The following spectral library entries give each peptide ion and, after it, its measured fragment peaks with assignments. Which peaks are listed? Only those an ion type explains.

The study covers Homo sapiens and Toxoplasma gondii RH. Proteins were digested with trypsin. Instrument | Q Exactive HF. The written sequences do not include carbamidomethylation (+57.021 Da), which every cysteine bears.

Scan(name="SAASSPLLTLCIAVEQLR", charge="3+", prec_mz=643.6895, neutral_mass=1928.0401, peaks=[(131.082, 21, "a2"), (143.118, 14, "int(AV-CO)"), (157.134, 15, "int(IA-CO)"), (159.077, 28, "b2"), (171.113, 13, "int(AV)"), (175.120, 57, "y1"), (183.149, 29, "int(PL-CO)"), (185.130, 14, "int(IA)"), (197.129, 12, "int(LT-H2O)"), (199.181, 28, "int(LL-CO)"), (201.124, 27, "int(VE-CO)"), (211.144, 31, "int(PL)"), (215.140, 26, "int(LT)"), (227.176, 70, "int(LL)"), (229.118, 24, "int(VE)"), (230.112, 15, "b3"), (271.179, 12, "y2-NH3"), (274.123, 19, "int(LC)"), (284.198, 32, "int(IAV)"), (288.203, 24, "y2"), (545.306, 138, "y4"), (715.411, 999, "y6"), (828.487, 264, "y7"), (988.525, 899, "y8")])
Reliability: 99%

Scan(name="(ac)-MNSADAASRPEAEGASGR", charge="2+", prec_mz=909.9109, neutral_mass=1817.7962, peaks=[(175.120, 25, "y1"), (288.101, 11, "b2"), (302.144, 14, "y3-NH3"), (357.125, 24, "b3-H2O"), (375.135, 19, "b3"), (388.149, 22, "int(NSAD)"), (428.160, 32, "b4-H2O"), (447.234, 123, "y5"), (515.257, 20, "y10 2+"), (561.194, 22, "b5"), (594.291, 51, "y12 2+"), (629.811, 999, "y13 2+"), (632.237, 35, "b6"), (647.311, 146, "y7"), (873.411, 600, "y9"), (900.901, 666, "prec-H2O 2+"), (946.411, 233, "b9"), (1099.514, 210, "y11-NH3"), (1372.582, 300, "b13")])
Reliability: 99%

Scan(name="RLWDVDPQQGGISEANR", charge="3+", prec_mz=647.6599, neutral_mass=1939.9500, peaks=[(175.119, 34, "y1"), (360.198, 25, "y3"), (561.271, 27, "b9-NH3 2+"), (571.300, 152, "b4"), (576.275, 169, "y5"), (670.367, 105, "b5"), (746.382, 157, "y7"), (768.375, 63, "b6-NH3"), (785.396, 999, "b6"), (803.403, 476, "y8"), (914.437, 157, "y9-NH3"), (931.458, 274, "y9"), (1010.505, 196, "b8"), (1042.491, 60, "y10-NH3")])
Reliability: 99%